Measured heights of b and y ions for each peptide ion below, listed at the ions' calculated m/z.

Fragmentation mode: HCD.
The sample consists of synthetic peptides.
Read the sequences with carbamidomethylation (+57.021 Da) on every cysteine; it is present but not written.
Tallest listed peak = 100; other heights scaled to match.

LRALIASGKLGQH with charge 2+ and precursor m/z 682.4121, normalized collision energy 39
156.077 100 y1
270.192 6 b2
284.135 2 y2
341.157 11 y3
341.230 3 b3
454.241 6 y4
454.314 4 b4
512.337 5 b10++
540.848 3 b11++
567.398 7 b5
604.877 1 b12++
638.435 7 b6
725.467 5 b7
726.389 1 y7
782.488 10 b8
797.426 2 y8
910.583 16 b9
1023.667 3 b10
1080.689 6 b11
1208.747 7 b12

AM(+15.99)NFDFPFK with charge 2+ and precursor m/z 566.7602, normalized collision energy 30
147.113 16 y1
219.080 35 b2
294.181 14 y2
333.123 10 b3
391.234 71 y3
480.191 3 b4
531.242 10 y8++
538.302 40 y4
595.218 4 b5
653.329 26 y5
742.286 3 b6
800.398 25 y6
914.441 100 y7
1061.476 2 y8

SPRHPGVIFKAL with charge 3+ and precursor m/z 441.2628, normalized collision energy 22
132.102 7 y1
203.139 12 y2
239.630 5 b4++
288.156 1 b5++
296.197 3 y5++
316.667 17 b6++
331.234 3 y3
341.193 3 b3
366.201 20 b7++
422.768 100 y8++
478.252 70 b4
496.277 10 b9++
560.325 17 b10++
569.348 2 y10++
591.386 12 y5
595.843 11 b11++
617.875 1 y11++
632.326 1 b6
690.455 6 y6
731.395 3 b7
747.476 4 y7
844.479 3 b8
991.547 2 b9

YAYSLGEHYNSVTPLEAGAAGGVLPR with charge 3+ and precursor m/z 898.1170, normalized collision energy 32
175.119 4 y1
235.108 16 b2
272.172 25 y2
385.256 11 y3
398.171 4 b3
484.324 4 y4
485.203 3 b4
541.346 17 y5
598.367 71 y6
599.762 2 b10++
604.343 19 y13++
643.278 5 b11++
654.867 5 y14++
669.404 56 y7
740.441 27 y8
743.336 5 b13++
784.351 2 b7
791.862 5 b14++
797.463 100 y9
848.404 2 b15++
868.500 73 y10
912.926 2 b16++
921.410 10 b8
955.000 1 y19++
976.955 2 b18++
997.543 49 y11
1084.473 10 b9
1110.627 14 y12
1198.516 7 b10
1207.679 59 y13
1229.622 1 y24++
1285.548 10 b11
1308.727 10 y14
1384.617 12 b12
1485.664 23 b13
1695.801 2 b15

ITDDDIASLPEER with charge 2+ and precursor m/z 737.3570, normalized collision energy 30
175.119 5 y1
215.139 21 b2
304.162 8 y2
330.166 5 b3
445.193 6 b4
530.257 50 y4
560.220 32 b5
643.341 16 y5
673.304 5 b6
730.373 53 y6
744.341 4 b7
801.410 100 y7
914.494 25 y8
1029.521 17 y9
1144.548 11 y10
1259.575 33 y11
1360.623 12 y12

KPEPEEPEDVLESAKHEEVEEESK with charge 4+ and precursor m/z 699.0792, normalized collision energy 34
147.113 20 y1
226.155 17 b2
234.145 46 y2
355.198 29 b3
363.187 11 y3
404.198 3 b7++
492.230 14 y4
526.233 14 b9++
548.597 5 y14+++
558.246 14 y9++
560.277 3 b15+++
575.767 7 b10++
581.293 30 b5
621.273 18 y5
622.294 11 y10++
632.309 4 b11++
657.812 7 y11++
695.327 7 y18+++
701.328 28 y12++
710.336 100 b6
720.341 14 y6
765.850 36 y13++
807.388 3 b7
822.392 50 y14++
849.384 11 y7
871.926 7 y15++
908.442 4 b16++
929.439 14 y16++
936.431 12 b8
978.426 23 y8
993.961 6 y17++
1042.487 6 y18++
1051.458 55 b9
1115.485 32 y9
1150.526 24 b10
1151.540 14 b20++
1243.580 5 y10
1314.617 3 y11
1401.649 5 y12

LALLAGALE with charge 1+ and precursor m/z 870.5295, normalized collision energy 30
148.060 2 y1
185.128 33 b2
261.145 17 y2
298.213 100 b3
389.203 4 y4
411.297 22 b4
460.240 12 y5
482.334 13 b5
539.355 39 b6
573.324 7 y6
610.392 55 b7
686.408 2 y7
723.476 4 b8

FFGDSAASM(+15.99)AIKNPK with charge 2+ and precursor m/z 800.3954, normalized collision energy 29
147.113 11 y1
244.166 89 y2
295.144 44 b2
352.166 22 b3
358.208 56 y3
467.193 33 b4
486.303 33 y4
567.303 56 y11++
599.388 11 y5
624.816 11 y12++
625.262 11 b6
653.327 100 y13++
670.425 22 y6
696.299 22 b7
726.861 67 y14++
817.460 11 y7
904.492 56 y8
975.529 67 y9
1046.566 33 y10
1114.487 11 b11
1133.598 33 y11
1305.647 56 y13
1356.625 22 b13

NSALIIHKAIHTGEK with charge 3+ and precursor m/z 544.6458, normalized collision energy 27
147.113 5 y1
202.082 27 b2
273.119 13 b3
286.145 2 y5++
333.177 3 y3
386.203 5 b4
434.225 6 y4
442.253 3 y8++
510.783 17 y9++
567.325 29 y10++
571.283 7 y5
623.867 37 y11++
680.409 64 y12++
684.367 4 y6
715.928 100 y13++
743.412 3 b14++
755.405 15 y7
759.444 44 y14++
883.500 8 y8
1020.559 6 y9
1133.643 3 y10

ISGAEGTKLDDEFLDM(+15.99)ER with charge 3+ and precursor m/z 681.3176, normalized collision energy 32
175.119 23 y1
201.123 49 b2
258.145 17 b3
304.162 8 y2
329.182 6 b4
340.158 4 y5++
413.692 3 y6++
451.197 32 y3
458.225 3 b5
544.267 4 b11++
566.224 49 y4
679.308 41 y5
713.830 16 y11++
738.864 4 b14++
744.389 12 b8
764.353 7 y12++
792.864 22 y13++
826.376 28 y6
857.385 15 y14++
892.904 14 y15++
921.415 69 y16++
955.419 21 y7
964.931 100 y17++
972.500 5 b10
1070.446 16 y8
1087.527 5 b11
1185.473 25 y9
1216.569 11 b12
1298.557 25 y10
1363.638 9 b13
1426.652 7 y11

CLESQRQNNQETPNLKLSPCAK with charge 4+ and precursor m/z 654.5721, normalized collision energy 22
274.122 27 b2
403.165 9 b3
614.840 9 y11++
679.361 18 y12++
709.364 9 y18+++
738.375 45 y19+++
781.389 100 y20+++